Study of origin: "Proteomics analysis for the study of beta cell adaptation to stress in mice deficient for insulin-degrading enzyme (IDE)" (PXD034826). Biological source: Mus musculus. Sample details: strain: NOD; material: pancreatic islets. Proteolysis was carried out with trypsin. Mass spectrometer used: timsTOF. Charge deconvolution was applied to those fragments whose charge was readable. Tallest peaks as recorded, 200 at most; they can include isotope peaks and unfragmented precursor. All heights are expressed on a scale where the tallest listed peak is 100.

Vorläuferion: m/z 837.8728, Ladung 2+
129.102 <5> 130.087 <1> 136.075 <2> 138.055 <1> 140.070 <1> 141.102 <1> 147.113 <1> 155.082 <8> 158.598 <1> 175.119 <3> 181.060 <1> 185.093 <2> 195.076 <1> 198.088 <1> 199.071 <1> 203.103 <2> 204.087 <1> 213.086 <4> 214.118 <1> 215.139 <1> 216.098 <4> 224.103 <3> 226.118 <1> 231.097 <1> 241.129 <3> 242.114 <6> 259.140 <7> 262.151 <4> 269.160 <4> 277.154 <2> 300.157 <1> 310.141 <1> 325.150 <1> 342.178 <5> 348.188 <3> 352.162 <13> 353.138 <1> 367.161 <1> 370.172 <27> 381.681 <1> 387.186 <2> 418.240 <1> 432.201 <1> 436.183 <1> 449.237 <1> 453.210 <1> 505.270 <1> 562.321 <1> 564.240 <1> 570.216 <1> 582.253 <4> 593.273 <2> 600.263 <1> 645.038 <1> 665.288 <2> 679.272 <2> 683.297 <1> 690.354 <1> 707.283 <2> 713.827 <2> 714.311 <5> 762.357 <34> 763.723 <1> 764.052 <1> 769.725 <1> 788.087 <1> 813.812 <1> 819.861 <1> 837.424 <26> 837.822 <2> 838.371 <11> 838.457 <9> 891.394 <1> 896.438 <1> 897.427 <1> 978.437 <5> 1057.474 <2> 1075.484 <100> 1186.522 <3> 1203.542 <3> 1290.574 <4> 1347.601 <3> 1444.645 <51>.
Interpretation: ETPGSQPSEPC[Carbamidomethyl]SGVSR (near certain)
Modifications: carbamidomethylation on C11; Intensity explained: 70%; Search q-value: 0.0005; Taxon: Mus musculus; Neutral mass: 1673.731 Da
Identified fragments: 175.12 (y1); 262.15 (y2); 418.24 (y4); 505.27 (y5); 762.36 (y7); 891.39 (y8); 978.44 (y9); 1075.48 (y10); 1203.54 (y11); 1290.57 (y12); 1347.60 (y13); 1444.65 (y14); 231.10 (b2); 600.26 (b6); 1057.47 (y10-H2O); 1186.52 (y11-NH3); 593.27 (y11-H2O 2+); 713.83 (y14-H2O 2+); 714.31 (y14-NH3 2+); 213.09 (b2-H2O); 310.14 (b3-H2O); 367.16 (b4-H2O); 582.25 (b6-H2O); 203.10 (a2); 300.16 (a3); 155.08 (internal PG); 185.09 (internal PS); 198.09 (internal SQ-H2O); 216.10 (internal SQ); 224.10 (internal PGS-H2O); 226.12 (internal QP); 242.11 (internal PGS); 370.17 (internal PGSQ)